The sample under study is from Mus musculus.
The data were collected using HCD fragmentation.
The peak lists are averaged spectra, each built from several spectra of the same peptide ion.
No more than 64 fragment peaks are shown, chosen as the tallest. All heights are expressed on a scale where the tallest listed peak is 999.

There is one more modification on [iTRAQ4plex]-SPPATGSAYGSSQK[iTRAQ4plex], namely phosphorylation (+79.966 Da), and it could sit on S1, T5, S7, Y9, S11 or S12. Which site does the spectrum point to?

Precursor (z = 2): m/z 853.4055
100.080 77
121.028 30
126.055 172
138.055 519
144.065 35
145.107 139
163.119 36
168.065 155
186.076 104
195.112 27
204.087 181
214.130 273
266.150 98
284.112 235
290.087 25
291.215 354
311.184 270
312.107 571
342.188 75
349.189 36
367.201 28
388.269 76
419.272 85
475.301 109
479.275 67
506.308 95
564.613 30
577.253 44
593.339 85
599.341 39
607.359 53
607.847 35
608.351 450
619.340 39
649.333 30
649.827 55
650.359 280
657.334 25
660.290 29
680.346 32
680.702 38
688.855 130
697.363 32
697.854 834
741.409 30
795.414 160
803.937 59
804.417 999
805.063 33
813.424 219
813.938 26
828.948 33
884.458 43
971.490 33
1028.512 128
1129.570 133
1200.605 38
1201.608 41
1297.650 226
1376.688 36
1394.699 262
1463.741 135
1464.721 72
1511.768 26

The signal assigned to b1 at 312.107, y13 2+ at 697.854 and y13 at 1394.699 is compatible with S1 and not with T5. For b1 at 312.107, y13 2+ at 697.854 and y13 at 1394.699, S1 gives a match and placement on S7 gives none. The signal assigned to b1 at 312.107, y13 2+ at 697.854 and y13 at 1394.699 is compatible with S1 and not with Y9. The modification is located at S1, i.e. [iTRAQ4plex]-S[Phospho]PPATGSAYGSSQK[iTRAQ4plex].

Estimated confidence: near certain
Peak labels: 145.107 intact tag | 195.112 internal PP | 266.150 internal PPA | 284.112 a1 | 291.215 y1 | 311.184 b2-H3PO4 | 312.107 b1 | 367.201 internal PPAT | 419.272 y2 | 479.275 b4-H3PO4 | 506.308 y3 | 577.253 b4 | 593.339 y4 | 649.333 y12 2+ | 650.359 y5 | 660.290 b5-H2O | 688.855 y13-H2O 2+ | 697.854 y13 2+ | 795.414 b8-H3PO4 | 804.417 p-H3PO4 2+ | 813.424 y6 | 884.458 y7 | 971.490 y8 | 1028.512 y9 | 1129.570 y10 | 1200.605 y11 | 1201.608 y11 M+1 | 1297.650 y12 | 1376.688 y13-H2O | 1394.699 y13